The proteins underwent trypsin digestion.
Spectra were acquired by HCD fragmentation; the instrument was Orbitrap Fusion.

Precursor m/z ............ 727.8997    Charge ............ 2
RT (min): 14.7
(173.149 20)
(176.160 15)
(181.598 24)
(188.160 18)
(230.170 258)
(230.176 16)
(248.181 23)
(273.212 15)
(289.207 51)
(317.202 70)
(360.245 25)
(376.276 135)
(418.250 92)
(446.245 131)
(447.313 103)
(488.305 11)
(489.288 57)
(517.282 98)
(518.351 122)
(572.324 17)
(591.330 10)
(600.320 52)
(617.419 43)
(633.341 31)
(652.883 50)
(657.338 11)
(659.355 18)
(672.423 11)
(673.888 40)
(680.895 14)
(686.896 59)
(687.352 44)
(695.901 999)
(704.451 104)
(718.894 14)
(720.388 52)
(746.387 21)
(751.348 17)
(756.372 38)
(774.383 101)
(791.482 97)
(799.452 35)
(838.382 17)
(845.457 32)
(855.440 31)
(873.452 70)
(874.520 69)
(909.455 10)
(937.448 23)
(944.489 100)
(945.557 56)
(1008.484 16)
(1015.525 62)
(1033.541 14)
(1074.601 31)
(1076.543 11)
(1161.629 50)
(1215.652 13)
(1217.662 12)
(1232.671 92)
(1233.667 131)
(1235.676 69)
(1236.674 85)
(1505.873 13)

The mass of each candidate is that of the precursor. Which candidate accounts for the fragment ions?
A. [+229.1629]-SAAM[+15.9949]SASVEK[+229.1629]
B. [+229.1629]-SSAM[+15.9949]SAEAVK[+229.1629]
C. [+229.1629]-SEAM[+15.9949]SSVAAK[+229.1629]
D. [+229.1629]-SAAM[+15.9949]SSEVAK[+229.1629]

Candidate C. Looking at matched b and y ions, we get 2 for A, 2 for B, 13 for C and 4 for D.

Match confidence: 99%
What each peak is:
230.170 intact tag
289.207 a1
317.202 b1
376.276 y1
418.250 a2
446.245 b2
447.313 y2
489.288 a3
517.282 b3
518.351 y3
600.320 b4-CH4SO
617.419 y4
687.352 b5-CH4SO
695.901 prec-CH4SO²⁺
704.451 y5
718.894 prec-H2O²⁺
751.348 b5
774.383 b6-CH4SO
791.482 y6
838.382 b6
873.452 b7-CH4SO
874.520 y7-CH4SO
909.455 a7
937.448 b7
944.489 b8-CH4SO
945.557 y8-CH4SO
1008.484 b8
1015.525 b9-CH4SO
1074.601 y9-CH4SO